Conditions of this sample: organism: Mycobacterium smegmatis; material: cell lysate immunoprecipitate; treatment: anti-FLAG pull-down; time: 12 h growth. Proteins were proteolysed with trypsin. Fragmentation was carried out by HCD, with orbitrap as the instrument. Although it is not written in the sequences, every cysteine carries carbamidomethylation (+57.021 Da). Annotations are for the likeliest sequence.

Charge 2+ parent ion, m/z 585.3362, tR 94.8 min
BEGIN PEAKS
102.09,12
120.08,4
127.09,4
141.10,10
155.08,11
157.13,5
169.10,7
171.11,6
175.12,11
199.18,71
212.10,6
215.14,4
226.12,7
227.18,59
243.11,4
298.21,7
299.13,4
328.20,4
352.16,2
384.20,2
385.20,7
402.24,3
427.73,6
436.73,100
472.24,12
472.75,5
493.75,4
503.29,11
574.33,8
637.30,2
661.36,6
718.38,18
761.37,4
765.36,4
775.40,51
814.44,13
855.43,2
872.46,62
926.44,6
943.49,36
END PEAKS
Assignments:
127.09 → int PG-CO
141.10 → int AP-CO
155.08 → int PG
169.10 → int AP
171.11 → int GL
175.12 → y1
199.18 → a2
212.10 → int PGG
226.12 → int APG
227.18 → b2
298.21 → b3
299.13 → int PGGS
328.20 → y3-NH3
402.24 → y4
427.73 → y10-H2O^2+
436.73 → y10^2+
503.29 → y5
574.33 → y6
661.36 → y7
718.38 → y8
775.40 → y9
855.43 → y10-NH3
872.46 → y10
943.49 → y11
Rank 1: IIAPGGSATGGLR
Confidence: very high
Next best: nothing close
Modified residues: none; Formula: C50H88N16O16; Calculated mass: 1168.6564 Da; Precursor error: +1.2 ppm; Matched intensity: 85%; Precursor neutral mass: 1168.658 Da